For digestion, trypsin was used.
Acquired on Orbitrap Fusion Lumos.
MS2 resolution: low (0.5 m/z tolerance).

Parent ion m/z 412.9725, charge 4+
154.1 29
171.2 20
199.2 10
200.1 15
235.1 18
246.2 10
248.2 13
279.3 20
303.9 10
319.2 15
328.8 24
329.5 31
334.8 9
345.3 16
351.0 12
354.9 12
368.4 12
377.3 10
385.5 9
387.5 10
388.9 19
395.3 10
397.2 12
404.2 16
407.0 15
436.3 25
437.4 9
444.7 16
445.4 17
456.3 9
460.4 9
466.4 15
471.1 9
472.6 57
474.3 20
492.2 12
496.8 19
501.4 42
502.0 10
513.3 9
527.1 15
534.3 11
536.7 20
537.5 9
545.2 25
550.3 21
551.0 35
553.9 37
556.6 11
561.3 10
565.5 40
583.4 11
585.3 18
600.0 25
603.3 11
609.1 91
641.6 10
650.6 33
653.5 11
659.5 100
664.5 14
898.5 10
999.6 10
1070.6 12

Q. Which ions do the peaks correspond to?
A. 659.5 = y13²⁺, 609.1 = y12²⁺, 472.6 = y14³⁺, 501.4 = y9²⁺, 565.5 = y11²⁺, 650.6 = y13-H2O²⁺, 235.1 = b2, 319.2 = y3, 248.2 = y2, 387.5 = y7²⁺, 334.8 = y9³⁺

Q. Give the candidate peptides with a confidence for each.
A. SM[Oxidation]PTSGAIDRVAKATK (very high)

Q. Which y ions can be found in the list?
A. y2, y3, y7, y9, y11, y12, y13 and y14.